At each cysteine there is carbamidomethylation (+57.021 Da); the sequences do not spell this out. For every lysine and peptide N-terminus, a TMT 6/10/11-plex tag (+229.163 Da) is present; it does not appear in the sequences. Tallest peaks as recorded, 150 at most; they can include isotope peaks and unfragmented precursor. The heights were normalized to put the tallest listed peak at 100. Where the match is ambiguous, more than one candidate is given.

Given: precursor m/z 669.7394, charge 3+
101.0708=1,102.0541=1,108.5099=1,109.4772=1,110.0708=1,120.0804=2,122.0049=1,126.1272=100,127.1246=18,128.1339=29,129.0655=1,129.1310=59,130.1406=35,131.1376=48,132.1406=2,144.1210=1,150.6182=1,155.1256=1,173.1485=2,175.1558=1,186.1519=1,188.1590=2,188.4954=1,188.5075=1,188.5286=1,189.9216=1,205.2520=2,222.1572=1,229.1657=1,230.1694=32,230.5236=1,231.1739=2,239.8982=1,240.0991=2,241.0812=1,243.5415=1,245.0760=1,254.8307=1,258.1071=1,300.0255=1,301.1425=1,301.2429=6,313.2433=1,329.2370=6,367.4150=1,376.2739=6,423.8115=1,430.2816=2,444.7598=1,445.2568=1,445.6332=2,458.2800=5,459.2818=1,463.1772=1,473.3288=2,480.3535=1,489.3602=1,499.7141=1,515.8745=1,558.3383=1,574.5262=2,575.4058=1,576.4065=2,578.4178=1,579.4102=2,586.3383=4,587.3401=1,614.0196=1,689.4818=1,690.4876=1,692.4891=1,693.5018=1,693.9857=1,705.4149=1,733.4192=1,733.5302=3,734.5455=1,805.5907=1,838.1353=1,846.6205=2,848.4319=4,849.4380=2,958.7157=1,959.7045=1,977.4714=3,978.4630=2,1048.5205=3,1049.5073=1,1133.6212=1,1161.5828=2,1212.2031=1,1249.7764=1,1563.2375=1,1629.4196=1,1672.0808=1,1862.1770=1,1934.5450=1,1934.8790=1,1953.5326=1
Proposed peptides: {"VEQFDEALIKK": 0.99}
Share of listed intensity explained: 86% | Source protein: E1 ubiquitin-activating enzyme (uba1, A0A671UQN0) | Residues: 408-418 | Species: Sparus aurata
Fragment annotation:
101.0708: imm. Q
102.0541: imm. E
120.0804: imm. F
126.1272: tag reporter
127.1246: tag reporter
128.1339: tag reporter
129.1310: tag reporter
130.1406: tag reporter
131.1376: tag reporter
132.1406: tag reporter isotope
230.1694: cleaved tag
231.1739: cleaved tag isotope
301.2429: a1
329.2370: b1
376.2739: y1
423.8115: y3²⁺
430.2816: a2
458.2800: b2
459.2818: b2 isotope
463.1772: internal FDEA
480.3535: y4²⁺
515.8745: y5²⁺
558.3383: a3
586.3383: b3
587.3401: b3 isotope
733.5302: y2
734.5455: y2 isotope
846.6205: y3
848.4319: b5
849.4380: b5 isotope
959.7045: y4
977.4714: b6
978.4630: b6 isotope
1048.5205: b7
1049.5073: b7 isotope
1161.5828: b8

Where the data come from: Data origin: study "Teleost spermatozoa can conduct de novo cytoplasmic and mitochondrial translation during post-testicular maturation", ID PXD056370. Species of origin: Sparus aurata. Proteolysis was carried out with trypsin. Fragmentation by HCD.